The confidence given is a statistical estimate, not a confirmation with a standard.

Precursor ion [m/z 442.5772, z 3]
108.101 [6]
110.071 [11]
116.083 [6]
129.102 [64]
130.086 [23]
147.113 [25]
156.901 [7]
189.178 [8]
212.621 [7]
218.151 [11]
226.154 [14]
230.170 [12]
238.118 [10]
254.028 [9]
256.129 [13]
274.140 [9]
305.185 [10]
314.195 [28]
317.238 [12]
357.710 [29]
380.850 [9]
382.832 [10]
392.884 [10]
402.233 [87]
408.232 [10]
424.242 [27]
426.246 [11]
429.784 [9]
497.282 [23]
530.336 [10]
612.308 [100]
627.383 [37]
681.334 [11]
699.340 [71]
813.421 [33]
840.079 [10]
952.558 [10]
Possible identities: {"RPATADSPKPSAK": 0.99}
Chemical formula: C56H96N18O19; Error: -0.1 ppm; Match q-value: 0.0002; Neutral mass: 1324.710 Da; Order taken from the database: R1-T4
Fragment matches: 147.113 -> y1, 218.151 -> y2, 305.185 -> y3, 402.233 -> y4, 530.336 -> y5, 627.383 -> y6, 314.195 -> y6^2, 357.710 -> y7^2, 426.246 -> b4, 497.282 -> b5, 612.308 -> b6, 699.340 -> b7, 129.102 -> y1-18, 130.086 -> y1-17, 408.232 -> b4-18, 681.334 -> b7-18, 226.154 -> internal PK, 238.118 -> internal PSA-18, 256.129 -> internal PSA

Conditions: Protease for the digest: trypsin. The mass spectrometer was Orbitrap Fusion Lumos.